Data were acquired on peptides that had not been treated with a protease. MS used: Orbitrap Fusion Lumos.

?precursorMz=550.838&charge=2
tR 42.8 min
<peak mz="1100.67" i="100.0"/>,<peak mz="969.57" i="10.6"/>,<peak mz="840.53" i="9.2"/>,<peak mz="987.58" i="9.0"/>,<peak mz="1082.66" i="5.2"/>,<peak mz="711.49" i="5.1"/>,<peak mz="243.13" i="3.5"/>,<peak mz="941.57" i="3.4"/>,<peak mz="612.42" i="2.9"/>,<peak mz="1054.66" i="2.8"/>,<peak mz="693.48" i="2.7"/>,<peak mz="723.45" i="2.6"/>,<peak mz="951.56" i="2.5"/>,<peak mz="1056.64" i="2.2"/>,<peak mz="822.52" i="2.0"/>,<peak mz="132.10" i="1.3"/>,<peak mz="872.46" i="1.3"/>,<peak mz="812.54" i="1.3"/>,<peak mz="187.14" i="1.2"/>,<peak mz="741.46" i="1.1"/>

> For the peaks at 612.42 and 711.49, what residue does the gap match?
A gap of 99.07 fits valine (V), residue mass 99.07.

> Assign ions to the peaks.
  132.10 y(1) +L
  612.42 b(5)
  711.49 b(6) +V
  840.53 b(7) +E
  969.57 b(8) +E
  243.13 y(2)-H2O
  693.48 b(6)-H2O
  822.52 b(7)-H2O
  951.56 b(8)-H2O
  187.14 a(2)
  1100.67 parent

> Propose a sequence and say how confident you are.
TLRLKVEEL [0.99]

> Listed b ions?
b5, b6, b7 and b8.

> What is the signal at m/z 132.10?
The peak at m/z 132.10 is assigned to y(1), which represents the last residue (L), charge 1+.